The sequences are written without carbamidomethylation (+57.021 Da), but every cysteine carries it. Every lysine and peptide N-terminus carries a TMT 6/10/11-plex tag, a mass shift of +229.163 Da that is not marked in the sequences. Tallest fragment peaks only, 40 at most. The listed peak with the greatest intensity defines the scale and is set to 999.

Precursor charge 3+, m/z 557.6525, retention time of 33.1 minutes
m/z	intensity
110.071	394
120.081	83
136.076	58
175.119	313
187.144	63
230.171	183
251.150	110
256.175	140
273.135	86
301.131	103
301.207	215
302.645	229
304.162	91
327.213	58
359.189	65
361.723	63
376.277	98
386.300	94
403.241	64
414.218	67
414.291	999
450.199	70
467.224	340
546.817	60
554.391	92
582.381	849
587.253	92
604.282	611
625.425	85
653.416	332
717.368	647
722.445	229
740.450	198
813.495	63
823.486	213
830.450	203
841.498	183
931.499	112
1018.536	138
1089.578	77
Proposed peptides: {"ALPAASTILHYER": "secure, 99%"}
Molecular formula: C73[13C]4H124N19[15N]O21
Calculated monoisotopic mass: 1669.9354 Da
Error: +0.1 ppm
Intensity explained: 90%
Cleavages seen: 11 of 12
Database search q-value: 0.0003
Protein: Papilin (PAPLN, O95428)
Residues: 245-257
Residues the ladder does not order: P3-A4
What each peak is:
110.071	394	Imm-H
120.081	83	?
136.076	58	Imm-Y
175.119	313	y1+
187.144	63	?
230.171	183	cleaved tag
251.150	110	int(LH)
256.175	140	?
273.135	86	int(HY-CO)
301.131	103	int(HY)
301.207	215	b1+
302.645	229	y4++
304.162	91	y2+
327.213	58	?
359.189	65	y5++
361.723	63	?
376.277	98	?
386.300	94	a2+
403.241	64	?
414.218	67	?
414.291	999	b2+
450.199	70	y3-NH3+
467.224	340	y3+
546.817	60	?
554.391	92	?
582.381	849	b4+
587.253	92	y4-NH3+
604.282	611	y4+
625.425	85	a5+
653.416	332	b5+
717.368	647	y5+
722.445	229	b6-H2O+
740.450	198	b6+
813.495	63	?
823.486	213	b7-H2O+
830.450	203	y6+
841.498	183	b7+
931.499	112	y7+
1018.536	138	y8+
1089.578	77	y9+

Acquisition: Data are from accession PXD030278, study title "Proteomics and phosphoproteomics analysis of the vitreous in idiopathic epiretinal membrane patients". Sample from Homo sapiens. Conditions of this sample: material: vitreous humor. The enzyme used for digestion was trypsin. The measurements used Orbitrap Exploris 480 as the mass spectrometer and HCD for fragmentation.